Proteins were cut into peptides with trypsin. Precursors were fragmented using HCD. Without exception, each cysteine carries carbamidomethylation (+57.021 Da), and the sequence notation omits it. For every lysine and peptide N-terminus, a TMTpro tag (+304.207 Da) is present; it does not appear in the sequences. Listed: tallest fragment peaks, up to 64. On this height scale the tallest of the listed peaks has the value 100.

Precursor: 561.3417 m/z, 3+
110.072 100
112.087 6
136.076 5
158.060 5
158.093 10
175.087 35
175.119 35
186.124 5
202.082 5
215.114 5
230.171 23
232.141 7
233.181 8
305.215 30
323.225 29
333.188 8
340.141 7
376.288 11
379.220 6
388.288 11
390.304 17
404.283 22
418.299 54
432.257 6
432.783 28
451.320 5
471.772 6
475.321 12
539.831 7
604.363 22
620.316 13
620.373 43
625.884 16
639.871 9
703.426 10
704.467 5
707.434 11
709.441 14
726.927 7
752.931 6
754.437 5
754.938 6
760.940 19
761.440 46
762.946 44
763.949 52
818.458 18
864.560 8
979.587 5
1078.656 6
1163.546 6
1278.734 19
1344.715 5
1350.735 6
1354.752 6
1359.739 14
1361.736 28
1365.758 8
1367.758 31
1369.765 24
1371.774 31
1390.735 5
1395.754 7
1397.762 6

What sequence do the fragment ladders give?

At charge 3+, a precursor m/z of 561.3417 gives a neutral mass of 1681.003 Da.

y fragments, read from the C-terminus, starting with one water and one proton (19.018):
y1 175.119: +156.101 = R
y2 232.141: +57.022 = G
y3 333.188: +101.047 = T
y4 432.257: +99.069 = V
y5 864.560: +432.303 = K(+304.21)
y6 979.587: +115.027 = D
y7 1078.656: +99.069 = V
y9 1278.734: +200.078 = a gap that fits A + E (order open)
Final y -> MH+: 403.28 = V with the terminal +304.21

Beginning at a proton (1.007), read the b ions from the N-terminus:
b1 404.283: +403.276 = V with the terminal +304.21
b2 475.321: +71.038 = A
b3 604.363: +129.042 = E
b4 703.426: +99.063 = V
b5 818.458: +115.032 = D

The match is VAEVDKVTGR (calculated mass 1681.002 Da).

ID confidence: 99%
Assignments:
R-NH3 immonium 112.087
y1-NH3 158.093
y1 175.119
y2-NH3 215.114
y2 232.141
intact tag 305.215
y3 333.188
a1 376.288
b1 404.283
y4 432.257
y5 2+ 432.783
b2 475.321
y7 2+ 539.831
b3 604.363
b6 2+ 625.884
y9 2+ 639.871
b4 703.426
b5 818.458
y5 864.560
y6 979.587
y7 1078.656
y9 1278.734